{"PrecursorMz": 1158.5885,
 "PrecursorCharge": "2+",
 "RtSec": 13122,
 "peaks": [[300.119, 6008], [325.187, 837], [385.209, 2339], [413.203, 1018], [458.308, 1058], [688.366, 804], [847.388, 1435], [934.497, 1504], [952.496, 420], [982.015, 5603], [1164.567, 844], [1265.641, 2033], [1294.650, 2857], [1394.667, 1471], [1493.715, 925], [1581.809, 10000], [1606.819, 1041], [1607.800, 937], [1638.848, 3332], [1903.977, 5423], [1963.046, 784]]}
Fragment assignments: 847.388 y8 | 1164.567 y11 | 1394.667 y13 | 1493.715 y14 | 1606.819 y15 | 1903.977 y18 | 952.496 y18++ | 300.119 b3 | 413.203 b4 | 385.209 a4
Leading candidate: SPDIPSILVETGFISNNNEAAK (0.50); SPDIPSILVETGFISNANEANK (0.35)
Precursor neutral mass: 2315.162 Da

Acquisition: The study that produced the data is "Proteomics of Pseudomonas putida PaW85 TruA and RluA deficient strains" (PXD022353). Taxon: Pseudomonas putida KT2440. Proteolytic enzyme: trypsin. Tandem mass spectra were obtained on LTQ Orbitrap XL.